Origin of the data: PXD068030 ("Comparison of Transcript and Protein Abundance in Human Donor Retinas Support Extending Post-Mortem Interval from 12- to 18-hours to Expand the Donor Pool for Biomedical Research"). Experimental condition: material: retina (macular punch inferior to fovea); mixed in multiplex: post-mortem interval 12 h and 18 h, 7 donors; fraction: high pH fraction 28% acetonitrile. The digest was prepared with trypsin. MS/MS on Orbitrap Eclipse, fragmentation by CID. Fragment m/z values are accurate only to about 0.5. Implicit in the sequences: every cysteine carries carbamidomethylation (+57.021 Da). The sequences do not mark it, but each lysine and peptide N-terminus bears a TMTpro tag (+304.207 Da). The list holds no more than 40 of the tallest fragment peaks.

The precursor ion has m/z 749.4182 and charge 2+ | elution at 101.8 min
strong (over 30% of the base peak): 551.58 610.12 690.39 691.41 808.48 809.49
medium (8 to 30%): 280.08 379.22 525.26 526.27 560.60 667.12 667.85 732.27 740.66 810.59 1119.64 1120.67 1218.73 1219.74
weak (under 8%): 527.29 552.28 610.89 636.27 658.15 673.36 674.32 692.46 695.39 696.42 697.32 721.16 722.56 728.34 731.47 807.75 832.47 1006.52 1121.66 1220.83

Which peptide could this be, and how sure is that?
ENFIPTIVNF 0.99

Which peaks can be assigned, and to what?
808.48 [b4], 690.39 [y6], 809.49 [b4 13C], 1218.73 [b8], 1119.64 [b7], 740.66 [prec-18^2], 280.08 [y2], 379.22 [y3], 673.36 [y6-17], 695.39 [b3], 1006.52 [b6], 674.32 [y6-17 13C], 696.42 [b3 13C]

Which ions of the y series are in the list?
y2, y3 and y6.

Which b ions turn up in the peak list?
b3, b4, b6, b7 and b8.

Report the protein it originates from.
Cytoplasmic dynein 1 heavy chain 1 (DYNC1H1, Q14204), residues 3345 to 3354.

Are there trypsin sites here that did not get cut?
Missed cleavages: none.